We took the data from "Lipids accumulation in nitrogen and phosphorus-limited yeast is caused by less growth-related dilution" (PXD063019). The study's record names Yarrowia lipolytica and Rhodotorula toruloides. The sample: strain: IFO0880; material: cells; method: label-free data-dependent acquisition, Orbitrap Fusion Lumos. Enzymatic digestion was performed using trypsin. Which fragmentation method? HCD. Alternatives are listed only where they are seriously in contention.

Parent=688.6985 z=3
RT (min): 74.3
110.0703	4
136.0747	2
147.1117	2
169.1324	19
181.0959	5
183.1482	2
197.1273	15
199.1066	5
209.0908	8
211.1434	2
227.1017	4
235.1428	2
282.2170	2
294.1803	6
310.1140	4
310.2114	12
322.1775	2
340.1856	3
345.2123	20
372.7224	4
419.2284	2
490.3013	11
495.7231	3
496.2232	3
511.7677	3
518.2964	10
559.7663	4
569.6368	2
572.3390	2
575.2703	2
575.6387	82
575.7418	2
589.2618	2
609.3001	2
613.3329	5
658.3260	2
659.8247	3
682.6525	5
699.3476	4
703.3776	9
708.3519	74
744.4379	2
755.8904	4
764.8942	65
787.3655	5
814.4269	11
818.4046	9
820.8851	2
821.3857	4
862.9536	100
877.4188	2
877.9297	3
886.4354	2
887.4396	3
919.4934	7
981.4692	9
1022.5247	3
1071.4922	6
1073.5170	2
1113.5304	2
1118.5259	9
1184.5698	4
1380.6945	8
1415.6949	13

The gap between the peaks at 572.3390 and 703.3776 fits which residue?
Here the gap is 131.0386, a match for methionine (M) with its residue mass of 131.0405.

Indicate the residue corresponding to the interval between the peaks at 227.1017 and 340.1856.
Observed 113.0839, residue mass 113.0841, matched to leucine or isoleucine (L/I).

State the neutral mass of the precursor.
2063.074 Da = 3 × (m/z − 1.00728).

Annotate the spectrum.
110.0703 imm H; 136.0747 imm Y; 147.1117 y1; 169.1324 internal PV-CO; 183.1482 internal PI-CO; 197.1273 internal PV; 199.1066 a2; 209.0908 b2-H2O; 211.1434 internal PI; 227.1017 b2; 310.2114 internal IPV; 322.1775 b3-H2O; 340.1856 b3; 345.2123 y3; 419.2284 b4-H2O; 518.2964 b5-H2O; 559.7663 y10++; 572.3390 y6; 575.6387 y16+++; 609.3001 y11++; 613.3329 y17+++; 659.8247 y12++; 699.3476 y13-H2O++; 703.3776 y7; 708.3519 y13++; 755.8904 y14-H2O++; 764.8942 y14++; 814.4269 y15++; 818.4046 y8; 862.9536 y16++; 919.4934 y17++; 981.4692 y9; 1118.5259 y10; 1415.6949 y13

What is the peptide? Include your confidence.
EPIPVLPTVHYN(+0.98)MGGIPTK
Conf.: almost certain
Alternatives: none in contention